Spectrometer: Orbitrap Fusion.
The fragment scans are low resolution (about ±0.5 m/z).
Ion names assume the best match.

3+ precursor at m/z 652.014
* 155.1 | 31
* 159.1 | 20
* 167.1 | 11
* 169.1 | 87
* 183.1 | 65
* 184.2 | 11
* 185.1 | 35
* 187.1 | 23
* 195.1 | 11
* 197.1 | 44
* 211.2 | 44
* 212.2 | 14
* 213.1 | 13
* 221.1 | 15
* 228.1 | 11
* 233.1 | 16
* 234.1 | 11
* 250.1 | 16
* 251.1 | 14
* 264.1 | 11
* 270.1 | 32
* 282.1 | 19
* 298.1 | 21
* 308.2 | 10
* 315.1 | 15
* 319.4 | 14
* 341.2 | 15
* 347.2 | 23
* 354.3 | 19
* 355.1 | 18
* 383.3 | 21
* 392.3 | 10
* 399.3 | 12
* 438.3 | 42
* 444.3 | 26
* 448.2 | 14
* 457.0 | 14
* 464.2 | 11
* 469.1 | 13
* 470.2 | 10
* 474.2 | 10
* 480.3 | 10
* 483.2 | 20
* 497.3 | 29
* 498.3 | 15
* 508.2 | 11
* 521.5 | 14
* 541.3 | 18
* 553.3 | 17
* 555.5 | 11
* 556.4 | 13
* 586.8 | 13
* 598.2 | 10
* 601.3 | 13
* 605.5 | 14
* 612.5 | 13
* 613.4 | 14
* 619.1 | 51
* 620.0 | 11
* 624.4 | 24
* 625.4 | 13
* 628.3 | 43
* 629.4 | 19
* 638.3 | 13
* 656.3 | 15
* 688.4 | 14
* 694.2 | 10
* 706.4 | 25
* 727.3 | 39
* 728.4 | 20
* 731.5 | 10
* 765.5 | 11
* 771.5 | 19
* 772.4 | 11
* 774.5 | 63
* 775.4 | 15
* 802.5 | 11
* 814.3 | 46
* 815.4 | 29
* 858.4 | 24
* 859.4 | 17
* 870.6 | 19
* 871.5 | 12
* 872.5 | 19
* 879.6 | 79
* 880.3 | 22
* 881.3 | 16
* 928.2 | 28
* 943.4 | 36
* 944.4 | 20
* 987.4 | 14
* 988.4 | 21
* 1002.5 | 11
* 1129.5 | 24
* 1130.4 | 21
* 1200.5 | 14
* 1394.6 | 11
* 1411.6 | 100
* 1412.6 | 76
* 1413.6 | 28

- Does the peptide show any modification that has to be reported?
  Yes, namely a heavy SILAC label on K5 and a heavy SILAC label on K18.

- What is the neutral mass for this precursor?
  It is 1953.020 Da, since (m/z − 1.00728) × 3 gives that value.

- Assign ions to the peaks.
  1411.6 (y13) | 169.1 (a2) | 879.6 (y16 2+) | 1412.6 (y13 iso1) | 774.5 (y14 2+) | 619.1 (y17 3+) | 814.3 (y7) | 197.1 (b2) | 628.3 (y5) | 727.3 (y6) | 943.4 (y8) | 270.1 (y2) | 155.1 (y1) | 497.3 (y4) | 815.4 (y7 iso1) | 928.2 (y17 2+) | 706.4 (y13 2+) | 1129.5 (y10) | 383.3 (y3) | 1130.4 (y10 iso1) | 944.4 (y8 iso1) | 728.4 (y6 iso1) | 629.4 (y5 iso1) | 1200.5 (y11) | 480.3 (y4-NH3)

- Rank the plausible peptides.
  VPPIK[+8.0142]PNAGEESVMNLDK[+8.0142] (99%)

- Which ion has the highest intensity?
  The ion y13 accounts for m/z 1411.6: the last 13 residues (PNAGEESVMNLDK), charge 1+.

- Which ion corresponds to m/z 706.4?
  The peak at m/z 706.4 belongs to y13 2+, i.e. the last 13 residues (PNAGEESVMNLDK), charge 2+.

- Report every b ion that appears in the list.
  b2.

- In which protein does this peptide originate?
  Succinate dehydrogenase [ubiquinone] flavoprotein subunit, mitochondrial (SDHA, P31040), residues 481 to 498.